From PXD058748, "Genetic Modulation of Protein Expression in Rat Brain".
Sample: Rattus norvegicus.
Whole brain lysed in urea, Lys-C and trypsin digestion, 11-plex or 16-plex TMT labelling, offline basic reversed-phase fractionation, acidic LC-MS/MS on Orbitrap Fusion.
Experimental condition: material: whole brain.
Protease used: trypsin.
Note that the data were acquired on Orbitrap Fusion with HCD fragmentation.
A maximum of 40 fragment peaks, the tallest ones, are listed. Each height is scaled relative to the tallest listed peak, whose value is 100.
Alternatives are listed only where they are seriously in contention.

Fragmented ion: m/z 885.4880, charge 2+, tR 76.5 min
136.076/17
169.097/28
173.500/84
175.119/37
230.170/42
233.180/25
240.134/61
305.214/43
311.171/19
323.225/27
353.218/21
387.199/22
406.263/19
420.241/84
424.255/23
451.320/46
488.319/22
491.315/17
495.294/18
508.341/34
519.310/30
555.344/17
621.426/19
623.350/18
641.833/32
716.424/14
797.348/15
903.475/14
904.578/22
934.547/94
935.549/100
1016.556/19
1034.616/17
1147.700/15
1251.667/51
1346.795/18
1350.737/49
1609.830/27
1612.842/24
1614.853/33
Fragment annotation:
* 175.119 = y1
* 488.319 = y4
* 1251.667 = y11
* 1350.737 = y12
* 420.241 = b1
* 519.310 = b2
* 903.475 = b6
* 1016.556 = b7
* 641.833 = b9++
* 491.315 = a2
* 305.214 = tag ion
Possible identities:
1) [TMTpro]-DVPASELHELLSR, 99%
Molecular formula: C71[13C]7H129N19[15N]2O25
Intensity explained: 30%
Backbone bonds with an ion: 6 of 12
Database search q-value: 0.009
Protein: Serine/threonine-protein phosphatase 2A 56 kDa regulatory subunit beta isoform (Ppp2r5b, Q80W83)
Species: Rattus norvegicus